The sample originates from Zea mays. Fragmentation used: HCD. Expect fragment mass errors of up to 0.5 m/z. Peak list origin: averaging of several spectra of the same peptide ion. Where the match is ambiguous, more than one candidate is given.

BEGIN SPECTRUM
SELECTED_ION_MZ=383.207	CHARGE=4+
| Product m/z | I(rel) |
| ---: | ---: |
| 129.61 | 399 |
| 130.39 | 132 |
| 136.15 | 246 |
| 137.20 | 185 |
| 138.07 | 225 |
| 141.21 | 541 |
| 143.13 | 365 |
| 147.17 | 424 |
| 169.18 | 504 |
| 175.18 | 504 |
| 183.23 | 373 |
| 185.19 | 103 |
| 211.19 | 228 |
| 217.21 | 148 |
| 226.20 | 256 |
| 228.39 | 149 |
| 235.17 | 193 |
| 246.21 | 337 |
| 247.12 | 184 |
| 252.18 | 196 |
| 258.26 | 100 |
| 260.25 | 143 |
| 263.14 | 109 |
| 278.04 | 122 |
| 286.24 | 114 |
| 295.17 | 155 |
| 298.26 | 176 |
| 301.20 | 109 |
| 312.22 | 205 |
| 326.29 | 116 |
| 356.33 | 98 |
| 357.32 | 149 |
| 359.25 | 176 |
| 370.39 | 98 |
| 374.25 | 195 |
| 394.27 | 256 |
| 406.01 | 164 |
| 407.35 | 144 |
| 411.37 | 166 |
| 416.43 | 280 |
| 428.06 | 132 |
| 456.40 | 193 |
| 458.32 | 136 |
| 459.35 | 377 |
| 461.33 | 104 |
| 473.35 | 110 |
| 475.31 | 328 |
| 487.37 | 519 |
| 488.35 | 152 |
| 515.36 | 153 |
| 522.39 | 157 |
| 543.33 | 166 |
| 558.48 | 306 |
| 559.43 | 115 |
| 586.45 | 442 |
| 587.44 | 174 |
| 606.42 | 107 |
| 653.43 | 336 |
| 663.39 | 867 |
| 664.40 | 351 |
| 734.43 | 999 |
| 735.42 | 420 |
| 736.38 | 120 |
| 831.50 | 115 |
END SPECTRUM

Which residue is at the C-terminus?
R, arginine.

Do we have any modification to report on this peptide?
Modifications to report: none.

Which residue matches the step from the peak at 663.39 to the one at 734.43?
Delta = 71.04; match: alanine (A) (residue mass 71.04).

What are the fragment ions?
175.18 -> y1 +R; 312.22 -> y2 +H; 475.31 -> y3 +Y; 606.42 -> y4 +M; 663.39 -> y5 +G; 734.43 -> y6 +A; 831.50 -> y7 +P; 416.43 -> y7++; 522.39 -> y9++ +VL; 374.25 -> b4; 487.37 -> b5 +I; 586.45 -> b6 +V; 458.32 -> y3-NH3; 169.18 -> b2-NH3; 226.20 -> b3-NH3; 136.15 -> Imm-Y; 488.35 -> b5 13C; 587.44 -> b6 13C; 664.40 -> y5 13C; 735.42 -> y6 13C

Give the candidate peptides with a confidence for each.
KGGMIVLPAGMYHR
Est. probability: 0.99

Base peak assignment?
The signal at m/z 734.43 corresponds to y6, namely the last 6 residues (AGMYHR), charge 1+.

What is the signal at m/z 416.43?
Ion y7++ is the peak at m/z 416.43: the last 7 residues (PAGMYHR), charge 2+.